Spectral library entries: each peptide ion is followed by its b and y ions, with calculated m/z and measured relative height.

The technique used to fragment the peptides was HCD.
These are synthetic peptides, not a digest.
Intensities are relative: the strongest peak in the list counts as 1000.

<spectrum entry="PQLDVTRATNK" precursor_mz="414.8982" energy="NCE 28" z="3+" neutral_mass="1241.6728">
<mzs>147.113 226.119 261.156 339.203 362.203 395.233 433.241 452.746 454.230 491.769 509.288 548.791 573.317 690.389 789.458 904.485 1017.569</mzs>
<intensities>240 630 40 90 40 290 20 230 120 100 1000 40 420 150 150 280 40</intensities>
<ann>"y1" "b2" "y2" "b3" "y3" "y7²⁺" "y4" "y8²⁺" "b4" "b9²⁺" "y9²⁺" "b10²⁺" "y10²⁺" "y6" "y7" "y8" "y9"</ann>
</spectrum>

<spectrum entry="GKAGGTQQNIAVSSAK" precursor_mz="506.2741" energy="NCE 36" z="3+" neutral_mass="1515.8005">
<mzs>147.113 186.124 218.150 257.161 300.659 305.182 314.182 364.688 371.204 392.214 421.709 472.251 491.282 562.320 600.310 675.404 728.369 789.446 842.411 917.505</mzs>
<intensities>140 210 160 50 30 220 50 20 40 570 30 90 430 1000 130 190 110 150 210 40</intensities>
<ann>"y1" "b2" "y2" "b3" "b7²⁺" "y3" "b4" "b8²⁺" "b5" "y4" "b9²⁺" "b6" "y5" "y6" "b7" "y7" "b8" "y8" "b9" "y9"</ann>
</spectrum>

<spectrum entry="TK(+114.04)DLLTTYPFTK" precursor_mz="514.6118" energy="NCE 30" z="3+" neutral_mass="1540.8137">
<mzs>147.113 246.644 248.160 328.176 344.193 378.700 393.721 395.229 459.220 492.282 572.304 655.345 685.388 756.393 786.436 857.440 887.483</mzs>
<intensities>100 90 170 40 40 10 20 90 100 1000 360 370 270 330 60 340 80</intensities>
<ann>"y1" "y4²⁺" "y2" "y5²⁺" "b2" "y6²⁺" "b6²⁺" "y3" "b3" "y4" "b4" "y5" "b5" "y6" "b6" "y7" "b7"</ann>
</spectrum>